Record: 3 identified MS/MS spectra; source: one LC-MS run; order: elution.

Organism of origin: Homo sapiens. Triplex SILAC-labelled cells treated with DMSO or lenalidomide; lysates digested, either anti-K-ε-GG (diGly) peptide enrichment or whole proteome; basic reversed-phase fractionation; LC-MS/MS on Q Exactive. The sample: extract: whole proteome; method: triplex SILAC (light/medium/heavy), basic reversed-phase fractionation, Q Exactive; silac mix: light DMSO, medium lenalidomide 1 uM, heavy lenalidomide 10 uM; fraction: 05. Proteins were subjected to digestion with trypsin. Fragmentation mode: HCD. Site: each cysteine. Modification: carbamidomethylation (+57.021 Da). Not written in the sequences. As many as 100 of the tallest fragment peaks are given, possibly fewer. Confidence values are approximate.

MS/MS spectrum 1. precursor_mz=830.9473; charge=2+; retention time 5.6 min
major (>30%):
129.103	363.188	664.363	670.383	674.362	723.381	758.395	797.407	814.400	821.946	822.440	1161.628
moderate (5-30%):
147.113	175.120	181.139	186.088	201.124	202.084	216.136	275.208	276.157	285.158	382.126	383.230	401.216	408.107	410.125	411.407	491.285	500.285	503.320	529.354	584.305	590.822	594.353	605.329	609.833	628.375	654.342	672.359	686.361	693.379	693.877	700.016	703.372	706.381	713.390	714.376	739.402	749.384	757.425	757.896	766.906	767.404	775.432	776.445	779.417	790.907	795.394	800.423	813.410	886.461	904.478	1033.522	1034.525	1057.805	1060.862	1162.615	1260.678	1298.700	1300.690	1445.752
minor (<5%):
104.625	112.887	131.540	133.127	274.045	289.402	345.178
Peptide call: SKGQVKEEGINKSEK, 99%
Labelled peaks: 129.103: y1-H2O+, 822.440: precursor-NH3++, 723.381: y13++, 363.188: y3+, 821.946: precursor-H2O++, 1161.628: y10+, 758.395: y7-NH3+, 500.285: b5+, 1034.525: y9+ 13C, 401.216: b4+, 1260.678: y11+, 757.896: b14++, 1033.522: y9+, 904.478: y8+, 216.136: b2+, 686.361: y12-NH3++, 693.877: b13++ 13C, 628.375: b6+, 1298.700: b12+, 775.432: y7+, 886.461: b8+, 186.088: internal GQ, 757.425: b7+, 693.379: b13++, 739.402: b7-H2O+, 147.113: y1+, 605.329: y5+, 276.157: y2+, 285.158: internal GQV, 491.285: y4+, 1445.752: y13+, 749.384: b14-NH3++, 714.376: y13-H2O++, 345.178: y3-H2O+

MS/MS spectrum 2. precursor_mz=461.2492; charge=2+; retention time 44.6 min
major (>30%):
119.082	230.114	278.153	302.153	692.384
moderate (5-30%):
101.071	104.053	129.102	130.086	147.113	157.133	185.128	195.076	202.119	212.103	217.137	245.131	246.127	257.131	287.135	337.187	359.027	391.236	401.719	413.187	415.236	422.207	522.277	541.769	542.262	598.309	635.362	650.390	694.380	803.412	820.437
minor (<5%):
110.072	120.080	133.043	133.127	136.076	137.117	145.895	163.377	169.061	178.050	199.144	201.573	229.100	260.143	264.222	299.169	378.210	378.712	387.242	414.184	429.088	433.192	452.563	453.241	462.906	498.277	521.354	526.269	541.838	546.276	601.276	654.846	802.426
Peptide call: TQGLMIMK, 99%
Labelled peaks: 692.384: y6+, 278.153: y2+, 302.153: internal GLM, 230.114: b2+, 104.053: Imm-M, 147.113: y1+, 129.102: y1-H2O+, 803.412: y7-NH3+, 391.236: y3+, 130.086: y1-NH3+, 415.236: internal GLMI, 522.277: y4+, 212.103: b2-H2O+, 635.362: y5+, 287.135: b3+, 820.437: y7+, 101.071: Imm-Q, 202.119: a2+, 260.143: y2-H2O+, 299.169: internal QGL

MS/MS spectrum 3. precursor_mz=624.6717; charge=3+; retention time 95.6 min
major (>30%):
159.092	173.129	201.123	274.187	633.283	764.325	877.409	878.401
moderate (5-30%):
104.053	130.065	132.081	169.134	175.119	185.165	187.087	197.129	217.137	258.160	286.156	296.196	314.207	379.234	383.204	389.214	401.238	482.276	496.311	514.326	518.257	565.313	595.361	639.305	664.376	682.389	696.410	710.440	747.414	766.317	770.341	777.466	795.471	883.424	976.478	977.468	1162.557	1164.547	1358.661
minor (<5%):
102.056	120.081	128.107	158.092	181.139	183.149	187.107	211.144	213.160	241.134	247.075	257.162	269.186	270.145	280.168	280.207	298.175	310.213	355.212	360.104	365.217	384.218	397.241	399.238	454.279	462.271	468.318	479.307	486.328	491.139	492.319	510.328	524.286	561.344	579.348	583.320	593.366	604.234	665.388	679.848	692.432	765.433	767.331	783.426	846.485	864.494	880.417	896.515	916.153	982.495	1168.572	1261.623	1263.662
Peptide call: SLLSLPVWVLMDEDVR, 99%
Labelled peaks: 173.129: a2+, 764.325: y6+, 274.187: y2+, 877.409: y7+, 201.123: b2+, 159.092: Imm-W, 633.283: y5+, 976.478: y8+, 169.134: internal PV-CO, 518.257: y4+, 1162.557: y9+, 482.276: internal PVWV, 197.129: internal PV, 496.311: b5-H2O+, 175.119: y1+, 286.156: internal VW, 258.160: internal VW-CO, 314.207: b3+, 296.196: b3-H2O+, 595.361: internal PVWVL, 104.053: Imm-M, 389.214: y3+, 514.326: b5+, 185.165: internal VL-CO, 401.238: b4+, 710.440: b7+, 213.160: internal VL, 692.432: b7-H2O+, 679.848: y11++, 486.328: a5+, 298.175: internal SLP, 280.168: internal SLP-H2O, 397.241: internal SLPV, 257.162: y2-NH3+, 360.104: internal DED, 158.092: y1-NH3+, 399.238: internal WVL, 211.144: internal LP, 1261.623: y10+, 310.213: internal LPV, 247.075: internal MD, 593.366: b6-H2O+, 183.149: internal LP-CO, 102.056: Imm-E